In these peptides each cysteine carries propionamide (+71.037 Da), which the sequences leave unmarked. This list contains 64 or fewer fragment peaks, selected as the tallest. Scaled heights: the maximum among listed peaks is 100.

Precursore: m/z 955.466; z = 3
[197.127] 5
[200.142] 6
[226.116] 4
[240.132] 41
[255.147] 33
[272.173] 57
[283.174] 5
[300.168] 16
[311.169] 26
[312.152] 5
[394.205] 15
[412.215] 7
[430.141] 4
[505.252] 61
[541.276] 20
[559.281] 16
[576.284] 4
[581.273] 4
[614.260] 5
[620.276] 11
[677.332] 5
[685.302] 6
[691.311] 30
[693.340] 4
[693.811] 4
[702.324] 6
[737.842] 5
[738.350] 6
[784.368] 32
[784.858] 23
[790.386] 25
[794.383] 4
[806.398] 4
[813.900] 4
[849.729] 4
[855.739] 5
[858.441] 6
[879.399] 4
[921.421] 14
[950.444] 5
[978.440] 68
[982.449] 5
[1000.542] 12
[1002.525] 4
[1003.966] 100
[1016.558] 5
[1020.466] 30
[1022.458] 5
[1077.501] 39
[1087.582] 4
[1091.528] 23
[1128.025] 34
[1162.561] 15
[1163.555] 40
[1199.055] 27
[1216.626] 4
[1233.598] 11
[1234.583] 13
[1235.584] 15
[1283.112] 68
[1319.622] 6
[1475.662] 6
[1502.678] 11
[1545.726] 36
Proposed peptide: WLPAAATFPVQDPASGAALGMVADCGVR + a sodium ion in place of a proton (+21.982 Da) (site open)
Reliability: very likely, 90%
Source protein: Succinate-semialdehyde dehydrogenase, mitochondrial (ALDH5A1, P51649) | Position in protein: 69-96 | Protein's organism: Homo sapiens | Neutral mass: 2863.376 Da
Labelled peaks:
[197.127] 5 = int. PV
[200.142] 6 = unassigned
[226.116] 4 = unassigned
[240.132] 41 = int. PAA
[255.147] 33 = unassigned
[272.173] 57 = a2
[283.174] 5 = unassigned
[300.168] 16 = b2
[311.169] 26 = int. PAAA
[312.152] 5 = unassigned
[394.205] 15 = unassigned
[412.215] 7 = int. PAAAT
[430.141] 4 = unassigned
[505.252] 61 = y4
[541.276] 20 = unassigned
[559.281] 16 = int. PAAATF
[576.284] 4 = unassigned
[581.273] 4 = unassigned
[614.260] 5 = unassigned
[620.276] 11 = y5
[677.332] 5 = unassigned
[685.302] 6 = unassigned
[691.311] 30 = y6
[693.340] 4 = unassigned
[693.811] 4 = unassigned
[702.324] 6 = unassigned
[737.842] 5 = unassigned
[738.350] 6 = unassigned
[784.368] 32 = unassigned
[784.858] 23 = unassigned
[790.386] 25 = y7
[794.383] 4 = unassigned
[806.398] 4 = unassigned
[813.900] 4 = unassigned
[849.729] 4 = unassigned
[855.739] 5 = y26(3+)
[858.441] 6 = b8
[879.399] 4 = unassigned
[921.421] 14 = y8
[950.444] 5 = unassigned
[978.440] 68 = y9
[982.449] 5 = unassigned
[1000.542] 12 = unassigned
[1002.525] 4 = unassigned
[1003.966] 100 = y20(2+)
[1016.558] 5 = unassigned
[1020.466] 30 = unassigned
[1022.458] 5 = unassigned
[1077.501] 39 = y21(2+)
[1087.582] 4 = unassigned
[1091.528] 23 = y10
[1128.025] 34 = y22(2+)
[1162.561] 15 = y11
[1163.555] 40 = y23(2+)
[1199.055] 27 = y24(2+)
[1216.626] 4 = unassigned
[1233.598] 11 = y12
[1234.583] 13 = y25(2+)
[1235.584] 15 = unassigned
[1283.112] 68 = y26(2+)
[1319.622] 6 = b12
[1475.662] 6 = unassigned
[1502.678] 11 = unassigned
[1545.726] 36 = y16

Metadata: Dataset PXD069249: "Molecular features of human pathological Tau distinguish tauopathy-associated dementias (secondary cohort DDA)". In terms of species, the sample is from Homo sapiens. Recorded for this sample: material: brain tissue, Brodmann area 39; extract: sarkosyl-insoluble fraction; clinical group: Pick's disease. Peptides were generated by digestion with trypsin. MS2 spectra: HCD, acquired on Q Exactive HF.